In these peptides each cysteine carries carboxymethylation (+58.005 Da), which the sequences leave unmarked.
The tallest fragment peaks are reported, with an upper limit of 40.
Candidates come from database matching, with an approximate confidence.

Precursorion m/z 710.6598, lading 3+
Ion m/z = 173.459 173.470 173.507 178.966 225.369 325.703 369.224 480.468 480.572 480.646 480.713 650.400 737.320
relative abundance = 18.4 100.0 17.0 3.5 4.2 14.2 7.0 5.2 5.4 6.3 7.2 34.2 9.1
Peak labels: y6(2+) 325.703, y3 369.224, y6 650.400
Possible sequences:
  YFSYDCGADFPGVPLAPPR (confidence 60%)
Precursor neutral mass: 2128.958 Da

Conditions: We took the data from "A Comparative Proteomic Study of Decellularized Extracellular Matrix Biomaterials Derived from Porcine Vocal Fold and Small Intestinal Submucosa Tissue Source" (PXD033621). The biological source of the sample is Sus scrofa. Recorded for this sample: material: small intestinal submucosa; treatment: decellularized (commercial). Proteins were proteolysed with trypsin. Measurements were performed with Orbitrap Fusion as the instrument.